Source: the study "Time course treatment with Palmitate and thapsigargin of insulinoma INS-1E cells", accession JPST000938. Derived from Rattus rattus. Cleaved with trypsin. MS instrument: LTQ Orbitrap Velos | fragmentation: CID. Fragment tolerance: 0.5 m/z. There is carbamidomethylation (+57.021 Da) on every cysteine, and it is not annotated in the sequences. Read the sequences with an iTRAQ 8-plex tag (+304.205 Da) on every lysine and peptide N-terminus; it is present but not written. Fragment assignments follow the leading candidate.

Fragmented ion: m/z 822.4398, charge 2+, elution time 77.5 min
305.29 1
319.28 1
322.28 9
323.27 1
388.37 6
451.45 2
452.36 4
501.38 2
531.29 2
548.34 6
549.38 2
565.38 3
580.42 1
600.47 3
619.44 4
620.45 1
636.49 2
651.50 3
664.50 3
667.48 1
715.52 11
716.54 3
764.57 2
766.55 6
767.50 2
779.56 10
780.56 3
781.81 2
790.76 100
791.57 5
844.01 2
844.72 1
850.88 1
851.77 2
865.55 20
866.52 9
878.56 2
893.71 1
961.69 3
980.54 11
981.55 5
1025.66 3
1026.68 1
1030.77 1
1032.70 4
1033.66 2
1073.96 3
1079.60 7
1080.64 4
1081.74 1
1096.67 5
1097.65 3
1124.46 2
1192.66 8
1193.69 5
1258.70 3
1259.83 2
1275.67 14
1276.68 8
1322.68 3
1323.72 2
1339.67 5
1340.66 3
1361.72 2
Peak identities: {"865.55": "y7", "980.54": "y8", "779.56": "b4", "866.52": "y7+i", "322.28": "y2", "1192.66": "y10", "1079.60": "y9", "548.34": "y4", "766.55": "y6", "981.55": "y8+i", "1193.69": "b8", "1096.67": "b7", "619.44": "y5", "452.36": "b1", "1080.64": "y9+i", "664.50": "b3", "1322.68": "b9", "780.56": "b4+i", "1025.66": "b6", "1097.65": "b7+i", "565.38": "b2", "1323.72": "b9+i", "878.56": "b5", "451.45": "y3", "767.50": "y6+i", "636.49": "a3", "549.38": "y4+i", "620.45": "y5+i", "1026.68": "b6+i"}
Top candidate: M[Oxidation]LVDVFAPEFR (99%)
PTMs: oxidation on M1
Chemical formula: C69[13C]7H118N17[15N]O20S
Mass error: -2.7 ppm
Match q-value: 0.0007
Residues whose order the peaks leave open: F10-R11